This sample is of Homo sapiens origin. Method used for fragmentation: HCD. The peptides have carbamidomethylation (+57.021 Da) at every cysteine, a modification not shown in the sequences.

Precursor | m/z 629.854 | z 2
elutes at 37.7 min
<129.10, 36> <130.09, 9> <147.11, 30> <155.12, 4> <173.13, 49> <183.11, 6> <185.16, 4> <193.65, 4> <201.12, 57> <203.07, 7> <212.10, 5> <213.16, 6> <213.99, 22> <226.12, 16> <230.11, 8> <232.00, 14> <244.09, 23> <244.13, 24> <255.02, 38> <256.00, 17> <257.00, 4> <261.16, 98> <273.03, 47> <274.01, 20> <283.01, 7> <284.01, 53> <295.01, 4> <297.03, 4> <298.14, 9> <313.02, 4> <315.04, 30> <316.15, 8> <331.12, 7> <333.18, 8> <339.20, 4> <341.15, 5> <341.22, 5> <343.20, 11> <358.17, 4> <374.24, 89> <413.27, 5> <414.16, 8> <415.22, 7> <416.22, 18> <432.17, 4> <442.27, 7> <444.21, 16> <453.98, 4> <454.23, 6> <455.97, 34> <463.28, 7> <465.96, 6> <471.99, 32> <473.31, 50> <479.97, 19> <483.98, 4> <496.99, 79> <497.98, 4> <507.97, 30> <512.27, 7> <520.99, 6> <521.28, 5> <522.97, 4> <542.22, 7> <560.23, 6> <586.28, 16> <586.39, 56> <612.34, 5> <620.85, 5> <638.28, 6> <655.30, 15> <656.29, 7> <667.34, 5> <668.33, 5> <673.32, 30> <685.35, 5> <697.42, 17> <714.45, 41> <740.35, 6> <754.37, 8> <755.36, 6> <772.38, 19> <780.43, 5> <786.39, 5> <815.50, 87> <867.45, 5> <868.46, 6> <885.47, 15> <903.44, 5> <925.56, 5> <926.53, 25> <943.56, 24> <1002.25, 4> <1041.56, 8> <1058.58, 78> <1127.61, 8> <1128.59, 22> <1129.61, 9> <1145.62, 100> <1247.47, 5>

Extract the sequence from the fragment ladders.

For precursor m/z 629.854 and charge 2+: neutral mass 1257.693 Da.

Beginning at water plus a proton (19.018), read the y ions from the C-terminus:
y1 147.11: +128.09 = K
y2 261.16: +114.05 = N
y3 374.24: +113.08 = L/I
y4 473.31: +99.07 = V
y5 586.39: +113.08 = L/I
y6 714.45: +128.06 = Q
y7 815.50: +101.05 = T
y8 943.56: +128.06 = Q
y9 1058.58: +115.02 = D
y10 1145.62: +87.04 = S
From: last y ion; to: whole peptide (MH+); difference: 113.08 = L/I

The b-ion series, read from the N-terminus, with a start of 1.007 (one proton):
b2 201.12: +200.11 = a gap consistent with L/I + S, or T + V
b3 316.15: +115.03 = D
b4 444.21: +128.06 = Q
b6 673.32: +229.11 = a gap consistent with Q + T
b7 786.39: +113.07 = L/I
b8 885.47: +99.08 = V
Delta (MH+ - H2O - last b): 355.22 = a gap, left open

Record: peptide ISDQTQLVINK, matched; mass 1257.693 Da, calculated. The mass differences alone cannot distinguish L from I.

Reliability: 0.99
Fragment matches: 129.10 -> y1-H2O; 130.09 -> y1-NH3; 147.11 -> y1; 173.13 -> a2; 183.11 -> b2-H2O; 185.16 -> int LV-CO; 201.12 -> b2; 203.07 -> int SD; 212.10 -> int QT-H2O; 213.16 -> int LV; 230.11 -> int QT; 244.09 -> int DQ; 244.13 -> y2-NH3; 261.16 -> y2; 298.14 -> b3-H2O; 316.15 -> b3; 331.12 -> int SDQ; 341.22 -> int QLV; 343.20 -> int TQL; 358.17 -> int QTQ; 374.24 -> y3; 432.17 -> int SDQT; 442.27 -> int TQLV; 444.21 -> b4; 463.28 -> y8-H2O 2+; 473.31 -> y4; 521.28 -> y9-NH3 2+; 586.39 -> y5; 620.85 -> precursor-H2O 2+; 655.30 -> b6-H2O; 656.29 -> b6-NH3; 673.32 -> b6; 697.42 -> y6-NH3; 714.45 -> y6; 786.39 -> b7; 815.50 -> y7; 867.45 -> b8-H2O; 868.46 -> b8-H2O isotope; 885.47 -> b8; 926.53 -> y8-NH3; 943.56 -> y8; 1041.56 -> y9-NH3; 1058.58 -> y9; 1127.61 -> y10-H2O; 1128.59 -> y10-NH3; 1145.62 -> y10